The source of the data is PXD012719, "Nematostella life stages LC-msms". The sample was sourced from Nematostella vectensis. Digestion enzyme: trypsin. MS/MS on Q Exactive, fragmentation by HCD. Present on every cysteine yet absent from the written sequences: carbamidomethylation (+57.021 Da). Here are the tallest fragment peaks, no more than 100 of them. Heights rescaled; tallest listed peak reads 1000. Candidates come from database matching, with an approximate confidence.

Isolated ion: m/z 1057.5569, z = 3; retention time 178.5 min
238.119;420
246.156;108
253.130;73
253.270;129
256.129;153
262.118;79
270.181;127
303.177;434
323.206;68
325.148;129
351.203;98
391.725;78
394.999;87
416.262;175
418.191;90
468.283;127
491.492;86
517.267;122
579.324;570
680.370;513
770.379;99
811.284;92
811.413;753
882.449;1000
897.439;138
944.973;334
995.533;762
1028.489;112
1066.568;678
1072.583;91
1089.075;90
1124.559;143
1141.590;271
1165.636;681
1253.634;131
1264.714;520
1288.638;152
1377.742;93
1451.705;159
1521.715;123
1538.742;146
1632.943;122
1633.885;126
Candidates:
#1 VLTAQDGQTNLFYSPASIVVALAMTYLGAR (confidence 0.99)
Modified residues: none | Elemental formula: C143H228N36O43S | Theoretical neutral mass: 3169.6482 Da | Error: +0.2 ppm | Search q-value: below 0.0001 | From protein: Serpin domain-containing protein (NEMVEDRAFT_v1g186693, A7S7S1)
Peak identities: 246.156 is y2 +AR | 303.177 is y3 +G | 416.262 is y4 +L | 579.324 is y5 +Y | 680.370 is y6 +T | 811.413 is y7 +M | 882.449 is y8 +A | 995.533 is y9 +L | 1066.568 is y10 +A | 1165.636 is y11 +V | 1264.714 is y12 +V | 1028.489 is b10 | 1141.590 is b11 +L | 1288.638 is b12 +F | 1451.705 is b13 +Y | 1538.742 is b14 +S | 897.439 is b9-NH3 | 1124.559 is b11-NH3 | 1521.715 is b14-NH3 | 238.119 is internal SPA-H2O | 256.129 is internal SPA | 270.181 is internal VVA | 468.283 is internal PASIV